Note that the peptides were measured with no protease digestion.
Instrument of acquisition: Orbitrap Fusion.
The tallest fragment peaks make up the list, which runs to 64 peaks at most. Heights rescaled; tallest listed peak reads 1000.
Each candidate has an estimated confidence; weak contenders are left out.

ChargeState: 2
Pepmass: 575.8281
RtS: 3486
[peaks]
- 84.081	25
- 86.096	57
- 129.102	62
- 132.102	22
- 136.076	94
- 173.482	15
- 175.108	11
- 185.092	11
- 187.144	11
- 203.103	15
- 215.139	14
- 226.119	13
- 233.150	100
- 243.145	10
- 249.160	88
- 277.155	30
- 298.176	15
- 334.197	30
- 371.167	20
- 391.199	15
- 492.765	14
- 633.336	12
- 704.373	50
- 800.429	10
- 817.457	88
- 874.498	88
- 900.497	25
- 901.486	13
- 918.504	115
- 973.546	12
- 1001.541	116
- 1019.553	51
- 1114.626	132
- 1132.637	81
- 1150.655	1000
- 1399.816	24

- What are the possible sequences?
  YLNKNALTTL
Confidence: confident
Alternatives: nothing close

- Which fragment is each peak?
  132.102 (y1 +L), 233.150 (y2 +T), 334.197 (y3 +T), 874.498 (y8), 277.155 (b2 +YL), 391.199 (b3 +N), 633.336 (b5 +KN), 704.373 (b6 +A), 817.457 (b7 +L), 918.504 (b8 +T), 1019.553 (b9 +T), 215.139 (y2-H2O), 800.429 (b7-NH3), 900.497 (b8-H2O), 901.486 (b8-NH3), 1001.541 (b9-H2O), 249.160 (a2), 175.108 (int. TT-CO), 185.092 (int. TT-H2O), 203.103 (int. TT), 243.145 (int. NK), 84.081 (immonium K-NH3), 86.096 (immonium L/I), 136.076 (immonium Y)

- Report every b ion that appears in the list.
  b2, b3, b5, b6, b7, b8 and b9.

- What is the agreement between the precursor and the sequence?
  The m/z calculates to 575.8270, so the error is +2.0 ppm.

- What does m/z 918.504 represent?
  The peak at m/z 918.504 comes from b8, that is, the first 8 residues (YLNKNALT), charge 1+.

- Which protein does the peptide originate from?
  Negative elongation factor A (NELFA, Q9H3P2), residues 143 to 152.